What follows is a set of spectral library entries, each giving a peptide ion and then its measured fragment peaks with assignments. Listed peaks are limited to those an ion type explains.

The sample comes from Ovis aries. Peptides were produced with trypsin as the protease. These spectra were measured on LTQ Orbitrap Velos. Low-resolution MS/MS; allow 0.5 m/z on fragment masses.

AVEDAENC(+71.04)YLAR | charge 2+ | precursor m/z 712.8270
229.17 / 3.58 y2-NH3
246.11 / 35.25 y2
300.20 / 8.80 b3
341.27 / 4.43 y3-H2O
359.25 / 38.04 y3
415.26 / 13.04 b4
458.28 / 4.48 a5
468.34 / 4.88 b5-H2O
486.18 / 20.97 b5
522.33 / 60.94 y4
523.16 / 4.19 y4 M+1
597.38 / 8.45 b6-H2O
615.30 / 23.94 b6
627.81 / 20.65 y10++
729.46 / 6.25 b7
810.47 / 100.00 y6
811.44 / 7.41 y6 M+1
885.45 / 5.49 b8-H2O
903.42 / 14.01 b8
939.58 / 89.26 y7
940.54 / 5.83 y7 M+1
1010.54 / 31.18 y8
1066.61 / 11.80 b9
1108.55 / 2.89 y9-NH3
1125.56 / 37.45 y9
1161.61 / 4.05 b10-H2O
1179.61 / 32.15 b10
1233.63 / 4.63 b11-NH3
1236.69 / 5.22 y10-H2O
1250.66 / 19.40 b11
1254.72 / 19.07 y10
Match confidence: probable